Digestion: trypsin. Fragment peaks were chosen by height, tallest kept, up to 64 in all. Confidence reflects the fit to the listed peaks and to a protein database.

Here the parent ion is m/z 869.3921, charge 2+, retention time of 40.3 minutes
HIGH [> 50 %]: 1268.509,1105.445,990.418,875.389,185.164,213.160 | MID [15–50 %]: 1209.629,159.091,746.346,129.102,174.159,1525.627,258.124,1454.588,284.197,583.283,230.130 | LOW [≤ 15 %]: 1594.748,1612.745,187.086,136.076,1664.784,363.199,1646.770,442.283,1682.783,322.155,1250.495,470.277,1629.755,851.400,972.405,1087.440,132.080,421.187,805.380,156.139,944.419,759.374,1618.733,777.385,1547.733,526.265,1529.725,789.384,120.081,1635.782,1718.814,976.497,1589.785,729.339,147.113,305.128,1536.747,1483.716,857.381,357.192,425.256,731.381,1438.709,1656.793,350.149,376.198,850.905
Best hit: LVAWYDN(+0.98)EYGYSTR
Confidence: 99%
Elemental formula: C80H108N18O26 | Calculated mass: 1736.7682 Da | Error: +0.8 ppm | Backbone bonds with an ion: 10 of 13 | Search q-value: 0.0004 | Observed mass: 1736.770 Da
Fragment ions: y10+ at 1268.509, y9+ at 1105.445, y8+ at 990.418, y7+ at 875.389, a2+ at 185.164, b2+ at 213.160, immonium W at 159.091, y6+ at 746.346, y12+ at 1525.627, int. AW at 258.124, y11+ at 1454.588, b3+ at 284.197, y5+ at 583.283, int. AW-CO at 230.130, immonium Y at 136.076, y3+ at 363.199, a4+ at 442.283, int. WY-CO at 322.155, y10-H2O+ at 1250.495, b4+ at 470.277, y8-H2O+ at 972.405, y9-H2O+ at 1087.440, int. AWY at 421.187, y4+ at 526.265, y7-H2O+ at 857.381, int. VAW at 357.192, int. WY at 350.149